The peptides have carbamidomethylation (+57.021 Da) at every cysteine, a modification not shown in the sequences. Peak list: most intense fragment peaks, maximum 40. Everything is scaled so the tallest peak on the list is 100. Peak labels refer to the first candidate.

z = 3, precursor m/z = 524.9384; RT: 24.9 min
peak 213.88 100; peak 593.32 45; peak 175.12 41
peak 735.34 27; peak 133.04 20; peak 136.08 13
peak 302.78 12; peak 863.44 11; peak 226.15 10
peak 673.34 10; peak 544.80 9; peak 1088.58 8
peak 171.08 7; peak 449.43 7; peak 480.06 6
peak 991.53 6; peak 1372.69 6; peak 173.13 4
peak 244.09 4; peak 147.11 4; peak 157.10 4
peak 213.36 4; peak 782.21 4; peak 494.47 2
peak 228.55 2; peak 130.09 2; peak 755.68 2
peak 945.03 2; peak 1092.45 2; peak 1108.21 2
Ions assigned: 593.32 -> y10(2+), 175.12 -> y1, 735.34 -> y6, 133.04 -> imm. C(cam), 863.44 -> y7, 226.15 -> PK internal, 673.34 -> y11(2+), 544.80 -> y9(2+), 1088.58 -> y9, 991.53 -> y8, 157.10 -> GV internal
Call: AGVCPPKKSAQ[Deamidated]CLR [90%]
PTMs: deamidation on Q11
Elemental formula: C65H113N21O20S2
Calculated mass: 1571.7912 Da
Error: +1.4 ppm
Intensity explained: 51%
Cleavages seen: 7 of 13
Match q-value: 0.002
Observed mass: 1571.793 Da
Residues the ladder does not order: A1-V3, S9-L13

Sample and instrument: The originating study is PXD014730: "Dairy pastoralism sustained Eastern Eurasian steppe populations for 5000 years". Experimental condition: organism: Homo sapiens (ancient); material: dental calculus; extract: demineralized, SP3 protein extraction. Proteolysis: trypsin. The measurements were made on Q Exactive.